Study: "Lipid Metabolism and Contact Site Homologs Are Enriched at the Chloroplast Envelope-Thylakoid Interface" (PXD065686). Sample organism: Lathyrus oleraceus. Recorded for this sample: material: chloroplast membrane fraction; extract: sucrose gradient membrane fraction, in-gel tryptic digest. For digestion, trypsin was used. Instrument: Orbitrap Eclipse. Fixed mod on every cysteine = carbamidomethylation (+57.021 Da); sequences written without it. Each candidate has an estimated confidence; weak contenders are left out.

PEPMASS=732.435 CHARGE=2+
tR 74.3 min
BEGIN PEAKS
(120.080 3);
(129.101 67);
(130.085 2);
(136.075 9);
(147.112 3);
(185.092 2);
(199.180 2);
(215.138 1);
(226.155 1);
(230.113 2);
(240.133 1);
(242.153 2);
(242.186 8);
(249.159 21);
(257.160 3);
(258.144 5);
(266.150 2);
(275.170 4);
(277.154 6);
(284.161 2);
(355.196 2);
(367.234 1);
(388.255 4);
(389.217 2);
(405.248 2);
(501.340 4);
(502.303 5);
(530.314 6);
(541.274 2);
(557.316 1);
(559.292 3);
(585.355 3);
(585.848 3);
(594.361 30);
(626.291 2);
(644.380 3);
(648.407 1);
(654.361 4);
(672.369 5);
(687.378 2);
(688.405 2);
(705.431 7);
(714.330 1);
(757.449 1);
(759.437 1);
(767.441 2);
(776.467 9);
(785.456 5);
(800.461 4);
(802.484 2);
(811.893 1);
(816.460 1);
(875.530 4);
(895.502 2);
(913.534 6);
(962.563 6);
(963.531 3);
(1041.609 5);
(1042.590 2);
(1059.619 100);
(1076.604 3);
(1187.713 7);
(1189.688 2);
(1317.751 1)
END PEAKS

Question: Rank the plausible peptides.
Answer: YLKPSVAGFLLQK
Confidence: 0.99
Alternatives: none in contention

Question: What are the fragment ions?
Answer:
  147.11 y1
  275.17 y2
  388.26 y3
  501.34 y4
  648.41 y5
  705.43 y6
  776.47 y7
  875.53 y8
  962.56 y9
  1059.62 y10
  530.31 y10^2+
  1187.71 y11
  594.36 y11^2+
  277.15 b2
  405.25 b3
  502.30 b4
  688.41 b6
  759.44 b7
  816.46 b8
  963.53 b9
  1076.60 b10
  1189.69 b11
  1317.75 b12
  129.10 y1-18
  130.09 y1-17
  257.16 y2-18
  258.14 y2-17
  1041.61 y10-18
  1042.59 y10-17
  585.36 y11-18^2+
  585.85 y11-17^2+
  249.16 a2
  185.09 internal-PS
  226.16 internal-KP
  242.19 internal-LK
  266.15 internal-PSV-18
  284.16 internal-PSV
  355.20 internal-PSVA
  389.22 internal-AGFL
  120.08 Imm-F
  136.08 Imm-Y

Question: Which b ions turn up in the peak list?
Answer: b2, b3, b4, b6, b7, b8, b9, b10, b11 and b12.

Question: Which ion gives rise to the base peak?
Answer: It is y10 at m/z 1059.619: the last 10 residues (PSVAGFLLQK), charge 1+.

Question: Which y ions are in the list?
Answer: y1, y2, y3, y4, y5, y6, y7, y8, y9, y10 and y11.

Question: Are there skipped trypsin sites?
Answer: No site was missed.